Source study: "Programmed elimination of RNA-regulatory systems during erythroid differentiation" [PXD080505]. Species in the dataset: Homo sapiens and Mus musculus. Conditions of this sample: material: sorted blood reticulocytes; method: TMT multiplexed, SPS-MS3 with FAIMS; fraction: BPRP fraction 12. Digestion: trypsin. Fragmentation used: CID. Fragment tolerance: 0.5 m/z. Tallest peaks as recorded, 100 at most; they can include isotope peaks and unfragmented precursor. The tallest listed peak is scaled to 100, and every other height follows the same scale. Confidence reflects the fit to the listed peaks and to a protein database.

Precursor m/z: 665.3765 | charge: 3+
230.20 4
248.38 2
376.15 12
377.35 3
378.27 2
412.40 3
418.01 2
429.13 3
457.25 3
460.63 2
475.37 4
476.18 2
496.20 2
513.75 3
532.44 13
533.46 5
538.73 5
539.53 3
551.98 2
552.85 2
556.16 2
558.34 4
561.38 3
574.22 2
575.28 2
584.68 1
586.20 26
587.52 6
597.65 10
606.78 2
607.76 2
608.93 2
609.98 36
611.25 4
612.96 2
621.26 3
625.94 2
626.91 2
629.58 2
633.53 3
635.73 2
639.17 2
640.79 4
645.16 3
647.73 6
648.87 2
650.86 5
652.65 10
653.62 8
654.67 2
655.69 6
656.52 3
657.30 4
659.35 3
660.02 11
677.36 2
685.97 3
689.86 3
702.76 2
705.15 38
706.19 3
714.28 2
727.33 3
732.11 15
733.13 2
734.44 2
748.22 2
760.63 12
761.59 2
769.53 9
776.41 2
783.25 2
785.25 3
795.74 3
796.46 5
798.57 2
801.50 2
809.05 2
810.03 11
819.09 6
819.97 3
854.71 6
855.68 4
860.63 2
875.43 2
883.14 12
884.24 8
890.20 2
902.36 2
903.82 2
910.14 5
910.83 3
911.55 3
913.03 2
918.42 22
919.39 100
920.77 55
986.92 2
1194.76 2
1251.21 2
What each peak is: nothing assigned
Candidate: not identified
Observed mass: 1993.108 Da